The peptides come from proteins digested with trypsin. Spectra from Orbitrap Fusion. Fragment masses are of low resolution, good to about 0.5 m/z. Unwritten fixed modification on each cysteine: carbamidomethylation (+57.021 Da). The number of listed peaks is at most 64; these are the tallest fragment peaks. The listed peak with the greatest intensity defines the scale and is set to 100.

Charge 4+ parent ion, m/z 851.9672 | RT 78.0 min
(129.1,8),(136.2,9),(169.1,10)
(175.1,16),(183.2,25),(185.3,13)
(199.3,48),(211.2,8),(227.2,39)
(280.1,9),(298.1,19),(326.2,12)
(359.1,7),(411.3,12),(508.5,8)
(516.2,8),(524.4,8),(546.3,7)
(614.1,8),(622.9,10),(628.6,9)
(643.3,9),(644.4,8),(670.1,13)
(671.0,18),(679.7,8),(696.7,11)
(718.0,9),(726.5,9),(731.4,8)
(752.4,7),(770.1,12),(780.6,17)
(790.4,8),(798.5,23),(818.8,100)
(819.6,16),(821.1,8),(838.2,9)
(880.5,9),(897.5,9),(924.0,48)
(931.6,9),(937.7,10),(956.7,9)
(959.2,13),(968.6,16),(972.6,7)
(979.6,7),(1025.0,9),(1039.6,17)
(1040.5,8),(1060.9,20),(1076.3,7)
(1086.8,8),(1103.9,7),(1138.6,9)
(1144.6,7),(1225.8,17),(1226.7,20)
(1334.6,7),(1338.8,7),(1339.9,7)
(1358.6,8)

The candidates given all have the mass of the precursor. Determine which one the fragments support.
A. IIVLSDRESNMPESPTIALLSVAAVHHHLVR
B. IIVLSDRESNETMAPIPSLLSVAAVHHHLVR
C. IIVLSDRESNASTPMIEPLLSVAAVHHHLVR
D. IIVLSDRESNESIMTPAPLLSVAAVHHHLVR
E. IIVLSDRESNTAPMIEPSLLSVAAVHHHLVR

The peptide is IIVLSDRESNETMAPIPSLLSVAAVHHHLVR (B). How many b and y ions does each candidate match? 16 for A, 21 for B, 16 for C, 14 for D and 17 for E.

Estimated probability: 99%
Ions assigned:
y1	175.1
a2	199.3
b2	227.2
b3	326.2
a4	411.3
b5-H2O	508.5
y4	524.4
y15 3+	546.3
y12 2+	670.1
b12 2+	679.7
y13 2+	726.5
y14 2+	770.1
y6	798.5
y15 2+	818.8
y7-NH3	880.5
y7	897.5
y18 2+	959.2
y8	968.6
y19 2+ or b19-H2O 2+	1025.0
y9	1039.6
y9 isotope	1040.5
y10	1138.6
y11	1225.8
y12	1338.8
y12 isotope	1339.9